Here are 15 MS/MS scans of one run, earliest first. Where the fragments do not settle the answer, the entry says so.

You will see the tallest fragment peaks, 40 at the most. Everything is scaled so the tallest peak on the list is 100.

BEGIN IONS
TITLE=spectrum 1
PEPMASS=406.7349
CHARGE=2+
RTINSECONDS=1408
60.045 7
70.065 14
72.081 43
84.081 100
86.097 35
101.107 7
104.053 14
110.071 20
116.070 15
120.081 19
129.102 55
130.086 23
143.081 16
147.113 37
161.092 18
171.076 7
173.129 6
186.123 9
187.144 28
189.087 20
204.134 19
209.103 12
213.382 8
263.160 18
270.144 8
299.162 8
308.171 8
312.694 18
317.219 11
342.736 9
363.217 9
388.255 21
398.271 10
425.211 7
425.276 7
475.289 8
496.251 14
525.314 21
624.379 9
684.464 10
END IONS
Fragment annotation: 60.045 -> a1, 72.081 -> imm V, 84.081 -> imm K-NH3, 86.097 -> imm L/I, 101.107 -> imm K, 110.071 -> imm H, 129.102 -> y1-H2O, 130.086 -> y1-NH3, 147.113 -> y1, 161.092 -> a2, 171.076 -> b2-H2O, 186.123 -> y2-H2O, 189.087 -> b2, 204.134 -> y2, 209.103 -> int HA, 263.160 -> y5 2+, 270.144 -> b3-H2O, 308.171 -> int VHA, 312.694 -> y6 2+, 317.219 -> y3, 363.217 -> y7 2+, 388.255 -> y4, 425.211 -> b4, 496.251 -> b5, 525.314 -> y5, 624.379 -> y6
Candidate peptides:
1) STVHAIGK	confident
Modifications: none; Molecular formula: C35H61N11O11; Calculated monoisotopic mass: 811.4552 Da; Bond coverage: 7 of 7

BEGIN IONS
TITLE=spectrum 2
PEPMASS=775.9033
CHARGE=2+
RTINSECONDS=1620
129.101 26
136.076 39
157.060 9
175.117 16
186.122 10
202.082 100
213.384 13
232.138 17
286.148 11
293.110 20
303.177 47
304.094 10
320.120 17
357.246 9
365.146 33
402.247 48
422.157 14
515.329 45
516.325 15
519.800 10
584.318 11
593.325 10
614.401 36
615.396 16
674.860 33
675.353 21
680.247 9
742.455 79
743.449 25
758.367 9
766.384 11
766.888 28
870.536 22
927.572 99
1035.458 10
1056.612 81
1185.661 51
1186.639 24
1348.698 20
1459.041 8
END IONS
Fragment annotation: 136.076 -> imm Y, 175.117 -> y1, 186.122 -> int GK, 202.082 -> b2, 232.138 -> y2, 286.148 -> y3-NH3, 293.110 -> int YE, 303.177 -> y3, 365.146 -> b3, 402.247 -> y4, 422.157 -> int YEE, 515.329 -> y5, 519.800 -> y10-H2O 2+, 584.318 -> y11-H2O 2+, 593.325 -> y11 2+, 614.401 -> y6, 674.860 -> y12 2+, 680.247 -> b6, 742.455 -> y7, 766.384 -> precursor-H2O 2+, 766.888 -> precursor-NH3 2+, 870.536 -> y8, 927.572 -> y9, 1035.458 -> b9, 1056.612 -> y10, 1185.661 -> y11, 1348.698 -> y12
Candidate peptides:
1) SNYEEGKQVIVAGR with an M+1 precursor	confident
Modifications: none; Molecular formula: C66H108N20O23; Calculated monoisotopic mass: 1548.7896 Da; Bond coverage: 12 of 13; From protein: Lysine--tRNA ligase (lysS, A0ABY0TZG1)

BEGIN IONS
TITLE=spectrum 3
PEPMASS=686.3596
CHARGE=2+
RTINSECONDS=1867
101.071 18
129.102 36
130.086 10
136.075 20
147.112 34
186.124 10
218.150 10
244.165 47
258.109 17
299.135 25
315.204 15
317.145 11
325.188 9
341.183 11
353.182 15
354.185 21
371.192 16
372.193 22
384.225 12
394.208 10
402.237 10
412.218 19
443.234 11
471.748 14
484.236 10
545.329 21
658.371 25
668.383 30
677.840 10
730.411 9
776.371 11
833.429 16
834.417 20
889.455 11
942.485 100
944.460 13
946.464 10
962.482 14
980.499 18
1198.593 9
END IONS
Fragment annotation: 101.071 -> imm Q, 129.102 -> y1-H2O, 130.086 -> y1-NH3, 147.112 -> y1, 299.135 -> b4-H2O, 317.145 -> b4, 412.218 -> b5-H2O, 471.748 -> y9 2+, 545.329 -> y5, 677.840 -> precursor-NH3 2+, 730.411 -> y7, 942.485 -> y9
Candidate peptides:
1) ASGTLPDGQPITSK	fairly confident
Modifications: none; Molecular formula: C58H98N16O22; Calculated monoisotopic mass: 1370.7042 Da; Bond coverage: 5 of 13

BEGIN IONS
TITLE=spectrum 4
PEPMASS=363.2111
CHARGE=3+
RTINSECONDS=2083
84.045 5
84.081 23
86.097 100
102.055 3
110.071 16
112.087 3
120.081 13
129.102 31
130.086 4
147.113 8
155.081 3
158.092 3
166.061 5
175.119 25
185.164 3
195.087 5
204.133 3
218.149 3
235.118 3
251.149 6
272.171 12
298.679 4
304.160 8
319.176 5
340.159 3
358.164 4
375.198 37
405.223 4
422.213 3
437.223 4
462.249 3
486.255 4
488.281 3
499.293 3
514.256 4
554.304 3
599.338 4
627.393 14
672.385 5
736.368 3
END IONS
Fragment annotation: 84.045 -> imm E-H2O, 84.081 -> imm K-NH3, 86.097 -> imm L/I, 102.055 -> imm E, 112.087 -> imm R-NH3, 158.092 -> y1-NH3, 175.119 -> y1, 304.160 -> y2, 358.164 -> y6-NH3 2+, 375.198 -> y3, 486.255 -> int KIDE, 488.281 -> y4, 599.338 -> b5
Candidate peptides:
1) IKIDEIAER with an M+1 precursor	confident
Modifications: none; Molecular formula: C47H83N13O16; Calculated monoisotopic mass: 1085.6081 Da; Bond coverage: 4 of 8

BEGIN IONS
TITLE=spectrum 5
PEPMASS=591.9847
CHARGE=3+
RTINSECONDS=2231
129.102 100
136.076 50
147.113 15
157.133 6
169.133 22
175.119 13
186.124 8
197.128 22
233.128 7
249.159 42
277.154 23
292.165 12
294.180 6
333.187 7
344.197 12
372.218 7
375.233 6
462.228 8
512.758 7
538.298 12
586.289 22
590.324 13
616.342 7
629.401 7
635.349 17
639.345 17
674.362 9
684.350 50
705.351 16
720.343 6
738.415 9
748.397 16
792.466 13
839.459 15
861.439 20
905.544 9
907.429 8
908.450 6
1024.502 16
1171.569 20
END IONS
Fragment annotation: 136.076 -> imm Y, 169.133 -> int PV-CO, 175.119 -> y1, 197.128 -> int PV, 249.159 -> a2, 277.154 -> b2, 292.165 -> int YK, 333.187 -> y3, 344.197 -> int PVF, 462.228 -> y4, 512.758 -> y9 2+, 586.289 -> y10 2+, 590.324 -> y5, 684.350 -> y12 2+, 705.351 -> y6, 748.397 -> y13 2+, 861.439 -> y8, 1024.502 -> y9, 1171.569 -> y10
Candidate peptides:
1) LYKPVFYGVDKETGR with an M+2 precursor	confident
Modifications: none; Molecular formula: C83H126N20O23; Calculated monoisotopic mass: 1770.9305 Da; Bond coverage: 10 of 14

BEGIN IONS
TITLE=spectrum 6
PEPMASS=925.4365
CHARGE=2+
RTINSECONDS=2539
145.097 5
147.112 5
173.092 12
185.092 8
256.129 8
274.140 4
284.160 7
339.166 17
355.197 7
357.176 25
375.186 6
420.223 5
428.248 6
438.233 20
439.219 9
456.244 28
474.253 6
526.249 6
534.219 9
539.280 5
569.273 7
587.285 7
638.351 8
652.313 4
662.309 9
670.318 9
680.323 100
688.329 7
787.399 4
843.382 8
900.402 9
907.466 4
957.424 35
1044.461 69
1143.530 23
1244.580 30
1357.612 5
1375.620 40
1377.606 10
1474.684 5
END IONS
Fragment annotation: 145.097 -> a2, 147.112 -> y1, 173.092 -> b2, 256.129 -> b3-H2O, 274.140 -> b3, 357.176 -> b4-H2O, 375.186 -> b4, 439.219 -> y3, 456.244 -> b5-H2O, 474.253 -> b5, 526.249 -> y4, 534.219 -> int PGSYE, 587.285 -> b6-H2O, 662.309 -> y6-H2O, 680.323 -> y6, 688.329 -> b7-H2O, 787.399 -> b8-H2O, 843.382 -> y7, 900.402 -> y8, 957.424 -> y9, 1044.461 -> y10, 1143.530 -> y11, 1244.580 -> y12, 1357.612 -> y13-H2O, 1375.620 -> y13, 1474.684 -> y14
Candidate peptides:
1) TATTVMTVSGGYPGSYEK with an M+1 precursor	confident
Modifications: none; Molecular formula: C80H125N19O29S; Calculated monoisotopic mass: 1847.8611 Da; Bond coverage: 14 of 17; From protein: Phosphoribosylamine--glycine ligase (purD, A0ABY0UX63)

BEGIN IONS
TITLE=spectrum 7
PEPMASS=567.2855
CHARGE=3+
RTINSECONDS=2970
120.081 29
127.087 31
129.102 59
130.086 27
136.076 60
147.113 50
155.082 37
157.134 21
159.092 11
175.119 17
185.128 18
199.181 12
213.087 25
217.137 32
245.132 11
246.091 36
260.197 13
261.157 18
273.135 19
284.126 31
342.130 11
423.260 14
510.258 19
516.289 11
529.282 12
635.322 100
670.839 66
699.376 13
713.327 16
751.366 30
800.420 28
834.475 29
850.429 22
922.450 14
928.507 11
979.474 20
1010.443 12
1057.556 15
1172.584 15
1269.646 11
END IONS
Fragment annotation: 120.081 -> imm F, 129.102 -> y1-H2O, 130.086 -> y1-NH3, 136.076 -> imm Y, 147.113 -> y1, 157.134 -> int IA-CO, 185.128 -> int IA, 213.087 -> int PD, 217.137 -> int MI-CO, 245.132 -> int MI, 246.091 -> b3, 260.197 -> y2, 284.126 -> int APD, 342.130 -> int PDE, 423.260 -> y3, 529.282 -> y8 2+, 635.322 -> y10 2+, 670.839 -> y11 2+, 699.376 -> y5, 800.420 -> y6, 928.507 -> y7, 1057.556 -> y8, 1172.584 -> y9, 1269.646 -> y10
Candidate peptides:
1) GGMIAPDEKTFEYIK with an M+1 precursor	confident
Modifications: none; Molecular formula: C77H119N17O24S; Calculated monoisotopic mass: 1697.8335 Da; Bond coverage: 11 of 14

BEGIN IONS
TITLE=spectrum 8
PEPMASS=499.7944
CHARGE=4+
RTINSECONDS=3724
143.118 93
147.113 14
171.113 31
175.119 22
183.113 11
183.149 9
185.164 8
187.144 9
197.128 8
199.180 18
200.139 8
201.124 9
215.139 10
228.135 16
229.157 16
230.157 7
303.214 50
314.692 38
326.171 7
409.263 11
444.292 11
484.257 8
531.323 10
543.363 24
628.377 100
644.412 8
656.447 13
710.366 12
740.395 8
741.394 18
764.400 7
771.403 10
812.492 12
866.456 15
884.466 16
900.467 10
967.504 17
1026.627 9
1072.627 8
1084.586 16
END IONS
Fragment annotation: 143.118 -> a2, 171.113 -> b2, 175.119 -> y1, 187.144 -> int TI-CO, 197.128 -> int TI-H2O, 200.139 -> a3, 215.139 -> int TI, 228.135 -> b3, 303.214 -> y2, 314.692 -> y5 2+, 326.171 -> int PLD, 531.323 -> y4, 628.377 -> y5, 812.492 -> y7, 1026.627 -> y9
Candidate peptides:
1) AVGLEEEIKTIAIPLDKR with an M+1 precursor	fairly confident
Modifications: none; Molecular formula: C89H155N23O28; Calculated monoisotopic mass: 1994.1412 Da; Bond coverage: 8 of 17

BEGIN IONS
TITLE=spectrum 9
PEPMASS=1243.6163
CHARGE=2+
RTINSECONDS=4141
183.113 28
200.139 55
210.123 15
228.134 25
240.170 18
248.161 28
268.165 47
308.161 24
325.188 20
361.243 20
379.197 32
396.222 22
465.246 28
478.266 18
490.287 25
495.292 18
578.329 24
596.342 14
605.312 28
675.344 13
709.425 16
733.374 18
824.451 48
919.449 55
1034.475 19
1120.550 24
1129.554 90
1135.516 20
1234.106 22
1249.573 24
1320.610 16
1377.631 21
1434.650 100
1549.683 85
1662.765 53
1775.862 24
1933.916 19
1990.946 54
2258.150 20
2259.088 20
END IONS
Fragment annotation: 200.139 -> a2, 210.123 -> b2-H2O, 228.134 -> b2, 248.161 -> y2, 268.165 -> int VPA, 308.161 -> b3-NH3, 325.188 -> b3, 361.243 -> y3, 379.197 -> b4-NH3, 396.222 -> b4, 478.266 -> b5-NH3, 490.287 -> y4, 495.292 -> b5, 605.312 -> y5, 733.374 -> y6, 919.449 -> y7, 1034.475 -> y8, 1120.550 -> y22-H2O 2+, 1129.554 -> y22 2+, 1135.516 -> y9, 1234.106 -> precursor-H2O 2+, 1249.573 -> y10, 1320.610 -> y11, 1377.631 -> y12, 1434.650 -> y13, 1549.683 -> y14, 1662.765 -> y15, 1775.862 -> y16, 1933.916 -> y18, 1990.946 -> y19
Candidate peptides:
1) QVPAVGGTLLDGGANTDWQDELTK with an M+1 precursor	confident
Modifications: none; Molecular formula: C107H169N29O39; Calculated monoisotopic mass: 2484.2132 Da; Bond coverage: 20 of 23

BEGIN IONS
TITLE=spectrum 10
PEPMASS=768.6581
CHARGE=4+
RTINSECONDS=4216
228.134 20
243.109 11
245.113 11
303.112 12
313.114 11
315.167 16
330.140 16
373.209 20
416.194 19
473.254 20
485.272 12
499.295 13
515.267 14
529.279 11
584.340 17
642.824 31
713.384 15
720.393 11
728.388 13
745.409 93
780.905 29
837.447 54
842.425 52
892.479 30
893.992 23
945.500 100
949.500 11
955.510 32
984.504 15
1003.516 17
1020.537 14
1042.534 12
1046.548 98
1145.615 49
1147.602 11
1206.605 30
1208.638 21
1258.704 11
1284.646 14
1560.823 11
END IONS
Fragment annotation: 228.134 -> b2, 243.109 -> int NQ, 303.112 -> int GMN, 315.167 -> int ISN, 330.140 -> int SNQ, 416.194 -> int IGMN, 473.254 -> y9 2+, 485.272 -> b4, 515.267 -> y10-NH3 2+, 584.340 -> b5, 642.824 -> b11 2+, 713.384 -> b6, 720.393 -> y7, 780.905 -> y15 2+, 837.447 -> y16 2+, 842.425 -> b7, 893.992 -> y17 2+, 945.500 -> y9, 949.500 -> y18-NH3 2+, 955.510 -> b8, 1042.534 -> b9, 1046.548 -> y10, 1145.615 -> y11, 1258.704 -> y12, 1284.646 -> b11
Candidate peptides:
1) NLKEVEEISNQIIGMNLVTPQTSAEGKK with an M+1 precursor	confident
Modifications: none; Molecular formula: C131H224N36O46S; Calculated monoisotopic mass: 3069.6016 Da; Bond coverage: 15 of 27

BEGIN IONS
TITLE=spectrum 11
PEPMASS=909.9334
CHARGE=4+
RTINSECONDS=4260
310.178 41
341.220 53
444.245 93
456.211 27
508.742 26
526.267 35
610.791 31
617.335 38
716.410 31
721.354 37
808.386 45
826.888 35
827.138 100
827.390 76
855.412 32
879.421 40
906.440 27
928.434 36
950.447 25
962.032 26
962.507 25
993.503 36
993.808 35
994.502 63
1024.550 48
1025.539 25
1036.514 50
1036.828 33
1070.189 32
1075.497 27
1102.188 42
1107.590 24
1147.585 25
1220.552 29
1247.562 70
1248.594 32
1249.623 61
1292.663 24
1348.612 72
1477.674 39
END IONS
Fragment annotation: 310.178 -> y2, 456.211 -> int PTQE, 508.742 -> y9 2+, 610.791 -> y11 2+, 721.354 -> y6, 808.386 -> y7, 826.888 -> y30 4+, 827.138 -> y30 4+ M+1, 827.390 -> b8-NH3, 879.421 -> y8, 950.447 -> y26 3+, 1102.188 -> y30 3+
Candidate peptides:
1) AFIPTQEGSSLYIRPFMFASGN(+0.98)GFHASPANEYK with an M+1 precursor	leaning

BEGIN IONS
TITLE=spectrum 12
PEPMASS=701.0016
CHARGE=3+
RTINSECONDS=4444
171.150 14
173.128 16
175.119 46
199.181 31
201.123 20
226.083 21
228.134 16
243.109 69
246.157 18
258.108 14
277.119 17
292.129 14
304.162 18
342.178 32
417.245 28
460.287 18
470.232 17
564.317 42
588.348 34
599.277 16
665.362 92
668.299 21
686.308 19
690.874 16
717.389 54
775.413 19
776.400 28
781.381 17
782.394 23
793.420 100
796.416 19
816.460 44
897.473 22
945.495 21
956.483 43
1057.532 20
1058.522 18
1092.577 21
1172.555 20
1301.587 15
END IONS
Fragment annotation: 173.128 -> int SI-CO, 175.119 -> y1, 201.123 -> int SI, 226.083 -> b2-NH3, 228.134 -> int QV, 243.109 -> b2, 258.108 -> int QE, 292.129 -> int YQ, 304.162 -> y2, 342.178 -> b3, 417.245 -> y3, 470.232 -> b4, 564.317 -> y4, 599.277 -> b5, 665.362 -> y5, 668.299 -> b6-H2O, 686.308 -> b6, 775.413 -> y6-H2O, 776.400 -> y6-NH3, 781.381 -> b7-H2O, 793.420 -> y6, 956.483 -> y7, 1057.532 -> y8, 1172.555 -> y9, 1301.587 -> y10
Candidate peptides:
1) NQVQESIEDTYQTFLER with an M+1 precursor	confident
Modifications: none; Molecular formula: C90H138N24O34; Calculated monoisotopic mass: 2098.9807 Da; Bond coverage: 15 of 16

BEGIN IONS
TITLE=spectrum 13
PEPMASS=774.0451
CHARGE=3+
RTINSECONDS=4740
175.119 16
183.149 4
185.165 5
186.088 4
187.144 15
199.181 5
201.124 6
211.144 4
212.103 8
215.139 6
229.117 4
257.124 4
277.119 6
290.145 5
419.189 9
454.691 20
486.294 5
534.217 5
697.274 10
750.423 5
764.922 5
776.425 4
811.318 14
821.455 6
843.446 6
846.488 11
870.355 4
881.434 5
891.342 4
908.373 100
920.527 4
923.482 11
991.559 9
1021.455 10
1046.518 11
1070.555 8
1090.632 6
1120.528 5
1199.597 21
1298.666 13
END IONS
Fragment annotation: 175.119 -> y1, 183.149 -> int LP-CO, 201.124 -> int EV-CO, 211.144 -> int LP, 212.103 -> int PN, 229.117 -> int EV, 277.119 -> int FE, 290.145 -> y2, 419.189 -> y3, 454.691 -> y7 2+, 534.217 -> y4, 697.274 -> y5, 776.425 -> b6, 811.318 -> y6, 891.342 -> y7-NH3, 908.373 -> y7, 923.482 -> b7, 1021.455 -> y8, 1070.555 -> b8, 1120.528 -> y9, 1199.597 -> b9, 1298.666 -> b10
Candidate peptides:
1) IKLEEYFFEVLPNYDEDR with an M+1 precursor	confident
Modifications: none; Molecular formula: C108H155N23O34; Calculated monoisotopic mass: 2318.1107 Da; Bond coverage: 12 of 17

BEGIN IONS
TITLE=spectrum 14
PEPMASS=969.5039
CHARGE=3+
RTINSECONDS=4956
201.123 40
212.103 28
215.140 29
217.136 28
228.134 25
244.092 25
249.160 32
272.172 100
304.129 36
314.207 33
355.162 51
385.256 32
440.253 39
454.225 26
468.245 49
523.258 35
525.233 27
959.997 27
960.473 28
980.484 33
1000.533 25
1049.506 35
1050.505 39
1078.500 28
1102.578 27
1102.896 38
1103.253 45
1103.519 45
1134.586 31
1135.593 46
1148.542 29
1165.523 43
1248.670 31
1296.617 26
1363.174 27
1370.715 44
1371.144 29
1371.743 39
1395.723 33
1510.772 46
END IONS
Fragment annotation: 201.123 -> b2, 314.207 -> b3, 1078.500 -> y10, 1165.523 -> y11
Candidate peptides:
1) SLLLSALFPNIEITNLSNSDDAQVMAK with an M+2 precursor	doubtful
2) SLLLSALFPN(+0.98)IEITNLSNSDDAQVMAK with an M+1 precursor	doubtful
3) SLLLSALFPNIEITN(+0.98)LSNSDDAQVMAK with an M+1 precursor	doubtful
Either deamidation, or the instrument picked a heavier isotope.

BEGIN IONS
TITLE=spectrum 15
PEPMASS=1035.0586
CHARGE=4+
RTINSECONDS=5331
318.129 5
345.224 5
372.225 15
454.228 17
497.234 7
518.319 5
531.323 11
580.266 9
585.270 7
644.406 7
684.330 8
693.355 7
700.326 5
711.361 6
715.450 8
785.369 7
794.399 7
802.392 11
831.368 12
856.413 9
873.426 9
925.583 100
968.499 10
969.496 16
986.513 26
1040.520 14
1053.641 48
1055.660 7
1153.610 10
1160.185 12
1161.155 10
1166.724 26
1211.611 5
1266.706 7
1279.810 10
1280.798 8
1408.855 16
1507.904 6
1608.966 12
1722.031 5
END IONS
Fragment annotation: 318.129 -> b3, 345.224 -> y3, 454.228 -> int PAGVE, 497.234 -> int PGDNL, 518.319 -> y10-H2O 2+, 531.323 -> y5, 644.406 -> y6, 715.450 -> y7, 785.369 -> b8-NH3, 802.392 -> b8, 856.413 -> b9-NH3, 873.426 -> b9, 925.583 -> y9, 968.499 -> b10-H2O, 969.496 -> b10-NH3, 986.513 -> b10, 1053.641 -> y10, 1166.724 -> y11, 1211.611 -> b13, 1266.706 -> y24-NH3 2+, 1279.810 -> y12, 1408.855 -> y13, 1507.904 -> y14, 1608.966 -> y15, 1722.031 -> y16
Candidate peptides:
1) TTDVTGNIALPAGVEM(+15.99)VMPGDNLTITVELIQPIALSVGLR with an M+2 precursor	tentative
2) TTDVTGNIALPAGVEMVM(+15.99)PGDNLTITVELIQPIALSVGLR with an M+2 precursor	doubtful
3) TTDVTGNIALPSGVEMVMPGDNLTITVELIQPIALSVGLR with an M+2 precursor	doubtful

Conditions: The sample is from Maribacter sp. MAR_2009_72. Sample conditions: strain: MAR_2009_72 (DSM 29384); material: cells; medium: HaHa_100V with 0.3 g/L casamino acids; treatment: galactose; dose: 2 g/L; time: harvest at OD600 0.25. Cleaved with trypsin. Instrument: Q Exactive HF; fragmentation: HCD.